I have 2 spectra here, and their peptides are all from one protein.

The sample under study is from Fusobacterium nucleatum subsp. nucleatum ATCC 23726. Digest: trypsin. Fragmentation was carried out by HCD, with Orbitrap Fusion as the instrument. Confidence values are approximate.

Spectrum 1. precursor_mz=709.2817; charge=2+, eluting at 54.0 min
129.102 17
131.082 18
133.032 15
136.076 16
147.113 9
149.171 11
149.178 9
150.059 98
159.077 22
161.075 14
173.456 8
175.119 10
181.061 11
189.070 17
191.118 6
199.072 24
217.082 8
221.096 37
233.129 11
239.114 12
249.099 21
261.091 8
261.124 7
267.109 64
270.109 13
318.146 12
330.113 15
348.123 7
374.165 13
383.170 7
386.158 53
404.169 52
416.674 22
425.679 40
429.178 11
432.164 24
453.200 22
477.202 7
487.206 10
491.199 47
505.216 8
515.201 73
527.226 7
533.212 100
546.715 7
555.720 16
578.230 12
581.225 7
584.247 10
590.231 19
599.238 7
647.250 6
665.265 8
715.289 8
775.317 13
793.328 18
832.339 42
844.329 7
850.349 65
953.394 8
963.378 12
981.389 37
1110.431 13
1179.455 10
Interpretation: EHHEPYGMESAM - confident, 99%
Peaks accounted for:
y1	150.059
y2	221.096
b2	267.109
b3	404.169
b4	533.212
b6	793.328
b7	850.349
b7^2	425.679
b8	981.389
b8^2	491.199
b9	1110.431
b9^2	555.720
b10^2	599.238
b2-H2O	249.099
b3-H2O	386.158
b4-H2O	515.201
b6-H2O	775.317
b7-H2O	832.339
b7-H2O^2	416.674
b8-H2O	963.378
b9-H2O^2	546.715
b10-H2O	1179.455
b10-H2O^2	590.231
a2	239.114
a4	505.216
a8	953.394
internal SA-CO	131.082
internal SA	159.077
internal GM-CO	161.075
internal GM	189.070
internal ES-H2O	199.072
internal ES	217.082
internal PY-CO	233.129
internal ME	261.091
internal PY	261.124
internal PYG	318.146
internal MES-H2O	330.113
internal MES	348.123
internal HEPY	527.226
internal PYGME	578.230
internal PYGMES	665.265
imm(Y)	136.076

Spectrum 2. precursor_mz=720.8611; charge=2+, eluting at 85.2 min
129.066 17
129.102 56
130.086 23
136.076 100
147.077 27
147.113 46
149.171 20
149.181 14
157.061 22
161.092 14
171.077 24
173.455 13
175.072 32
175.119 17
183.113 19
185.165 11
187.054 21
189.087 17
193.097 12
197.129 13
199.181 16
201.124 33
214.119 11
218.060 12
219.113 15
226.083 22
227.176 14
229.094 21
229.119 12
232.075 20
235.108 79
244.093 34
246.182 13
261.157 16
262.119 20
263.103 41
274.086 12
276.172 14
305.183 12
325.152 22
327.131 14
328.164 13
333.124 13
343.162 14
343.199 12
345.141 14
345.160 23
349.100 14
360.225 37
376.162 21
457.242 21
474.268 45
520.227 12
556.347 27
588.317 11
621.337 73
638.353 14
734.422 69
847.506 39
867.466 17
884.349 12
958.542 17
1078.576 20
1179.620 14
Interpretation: SSSTCQLLFNNVK - confident, 99%
Peaks accounted for:
y1	147.113
y2	246.182
y3	360.225
y4	474.268
y5	621.337
y6	734.422
y7	847.506
y9	1078.576
y10	1179.620
b2	175.072
y1-H2O	129.102
y1-NH3	130.086
y3-NH3	343.199
y4-NH3	457.242
y8-NH3	958.542
b2-H2O	157.061
b3-H2O	244.093
b4-H2O	345.141
a2	147.077
internal NNV	328.164
internal TCQ	333.124
internal CQL	345.160
internal FNN	376.162

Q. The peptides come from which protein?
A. Rubredoxin (bcd, D5RDA0).

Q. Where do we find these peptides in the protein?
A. SSSTCQLLFNNVK (206-218), EHHEPYGMESAM (307-318).

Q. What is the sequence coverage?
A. Residues covered: 25; residues in the protein: 636; coverage: 4%.